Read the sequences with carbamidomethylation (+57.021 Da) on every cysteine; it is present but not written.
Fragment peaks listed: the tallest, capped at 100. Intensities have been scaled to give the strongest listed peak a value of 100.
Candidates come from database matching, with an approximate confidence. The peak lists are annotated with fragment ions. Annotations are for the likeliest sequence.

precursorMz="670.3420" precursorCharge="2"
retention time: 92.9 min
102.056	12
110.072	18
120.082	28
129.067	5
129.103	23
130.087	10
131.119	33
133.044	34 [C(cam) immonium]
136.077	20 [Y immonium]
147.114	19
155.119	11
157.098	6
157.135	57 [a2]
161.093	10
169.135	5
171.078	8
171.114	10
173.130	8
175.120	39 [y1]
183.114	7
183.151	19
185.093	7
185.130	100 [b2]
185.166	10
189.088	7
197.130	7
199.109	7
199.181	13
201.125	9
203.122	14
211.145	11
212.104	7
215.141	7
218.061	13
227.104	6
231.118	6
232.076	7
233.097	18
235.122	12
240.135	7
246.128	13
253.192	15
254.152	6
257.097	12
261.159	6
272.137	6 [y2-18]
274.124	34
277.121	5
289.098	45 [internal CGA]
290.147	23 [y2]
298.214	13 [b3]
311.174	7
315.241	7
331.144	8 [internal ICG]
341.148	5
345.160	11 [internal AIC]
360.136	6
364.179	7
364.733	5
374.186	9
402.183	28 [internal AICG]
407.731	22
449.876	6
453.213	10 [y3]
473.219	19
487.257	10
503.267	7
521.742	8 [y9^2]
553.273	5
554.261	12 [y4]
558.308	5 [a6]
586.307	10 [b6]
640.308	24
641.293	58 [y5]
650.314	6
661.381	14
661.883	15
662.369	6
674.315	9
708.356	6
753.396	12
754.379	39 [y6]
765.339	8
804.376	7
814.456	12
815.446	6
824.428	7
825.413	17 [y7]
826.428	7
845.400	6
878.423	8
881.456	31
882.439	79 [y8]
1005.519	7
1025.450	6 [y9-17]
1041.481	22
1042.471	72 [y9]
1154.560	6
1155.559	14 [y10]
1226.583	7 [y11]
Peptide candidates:
1) IAICGAISTYN[Deamidated]R (99%)
Formula: C57H94N16O19S
Calculated mass: 1338.6602 Da
Precursor error: +6.9 ppm
Protein match: Prostaglandin reductase 1 (PTGR1, Q14914)
Residues: 236-247
Organism: Homo sapiens
Order not fixed by the main ion series: none

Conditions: The sample originates from Homo sapiens. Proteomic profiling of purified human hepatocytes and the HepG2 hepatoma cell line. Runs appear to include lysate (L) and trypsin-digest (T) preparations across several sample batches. Enzymatic digestion was performed using trypsin. Fragmentation: HCD.